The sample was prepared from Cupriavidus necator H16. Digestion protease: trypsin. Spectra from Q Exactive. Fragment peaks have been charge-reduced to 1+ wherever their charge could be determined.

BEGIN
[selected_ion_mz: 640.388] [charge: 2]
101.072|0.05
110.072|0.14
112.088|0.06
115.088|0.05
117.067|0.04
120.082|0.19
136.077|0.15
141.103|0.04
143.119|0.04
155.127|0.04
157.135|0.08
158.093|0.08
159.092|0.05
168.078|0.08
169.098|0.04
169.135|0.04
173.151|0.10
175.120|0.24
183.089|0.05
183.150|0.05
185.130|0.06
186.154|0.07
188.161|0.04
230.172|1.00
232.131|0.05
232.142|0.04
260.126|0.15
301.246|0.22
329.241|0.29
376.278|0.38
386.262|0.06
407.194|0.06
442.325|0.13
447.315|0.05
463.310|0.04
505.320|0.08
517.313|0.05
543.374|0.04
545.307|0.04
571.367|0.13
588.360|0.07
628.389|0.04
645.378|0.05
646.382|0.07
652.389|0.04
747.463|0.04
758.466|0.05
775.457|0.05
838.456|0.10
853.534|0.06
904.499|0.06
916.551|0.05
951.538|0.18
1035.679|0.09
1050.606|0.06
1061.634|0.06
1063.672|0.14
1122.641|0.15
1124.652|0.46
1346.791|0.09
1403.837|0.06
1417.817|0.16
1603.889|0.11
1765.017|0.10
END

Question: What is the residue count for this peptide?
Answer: Number of residues: 7.

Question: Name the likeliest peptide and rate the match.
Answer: [+229.1629]-VLEGFEK[+229.1629]
Reliability: 99%

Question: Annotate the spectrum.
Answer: y1 at 376.278, y2 at 505.320, y3 at 652.389, y5 at 838.456, y6 at 951.538, b1 at 329.241, b2 at 442.325, b3 at 571.367, b4 at 628.389, b5 at 775.457, b6 at 904.499, a1 at 301.246, a3 at 543.374, a5 at 747.463, Imm-F at 120.082, tag ion at 230.172

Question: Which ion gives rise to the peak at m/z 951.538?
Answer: m/z 951.538 is labelled y6, which refers to the last 6 residues (LEGFEK), charge 1+.

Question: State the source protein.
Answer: Phasin (phaP2, Q7WXD2), residues 27 to 33.

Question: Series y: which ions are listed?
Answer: y1, y2, y3, y5 and y6.

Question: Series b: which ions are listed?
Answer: b1, b2, b3, b4, b5 and b6.